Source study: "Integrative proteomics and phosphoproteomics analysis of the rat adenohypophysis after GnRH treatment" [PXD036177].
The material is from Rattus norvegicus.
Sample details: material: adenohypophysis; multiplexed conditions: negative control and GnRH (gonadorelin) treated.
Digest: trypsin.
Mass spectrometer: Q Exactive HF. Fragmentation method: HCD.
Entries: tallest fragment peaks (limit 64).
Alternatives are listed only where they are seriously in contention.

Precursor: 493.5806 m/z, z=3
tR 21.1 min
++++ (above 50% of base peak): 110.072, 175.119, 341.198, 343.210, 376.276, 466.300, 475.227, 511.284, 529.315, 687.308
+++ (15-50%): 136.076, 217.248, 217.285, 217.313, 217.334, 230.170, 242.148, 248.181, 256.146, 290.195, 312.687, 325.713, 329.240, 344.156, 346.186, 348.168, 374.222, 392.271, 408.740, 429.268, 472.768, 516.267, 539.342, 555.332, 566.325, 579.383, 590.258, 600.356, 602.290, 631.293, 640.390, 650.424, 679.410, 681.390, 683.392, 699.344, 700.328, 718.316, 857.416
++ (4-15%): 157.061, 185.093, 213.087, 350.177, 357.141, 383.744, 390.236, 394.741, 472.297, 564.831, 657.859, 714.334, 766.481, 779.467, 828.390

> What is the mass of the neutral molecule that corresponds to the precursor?
Mass (neutral) 1477.720 Da, computed as (m/z − 1.00728) × 3.

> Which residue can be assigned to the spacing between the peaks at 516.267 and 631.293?
The gap equals 115.026 and corresponds to aspartate (D), which has a residue mass of 115.027.

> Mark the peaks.
175.119 (y1) | 516.267 (y4) | 631.293 (y5) | 472.297 (b2) | 529.315 (b3) | 600.356 (b4) | 714.334 (y6-CH4SO) | 683.392 (b5-H2O) | 110.072 (imm(H)) | 230.170 (tag ion)

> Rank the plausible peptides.
[TMT6plex]-ELGATM[Oxidation]DGFHR (99%)
Probable co-eluting peptide: [TMT6plex]-SGHLGLPDEGNR (3+), giving 346.186 (y3) | 374.222 (b2) | 475.227 (y4) | 511.284 (b3) | 681.390 (b5) | 687.308 (y6) | 857.416 (y8)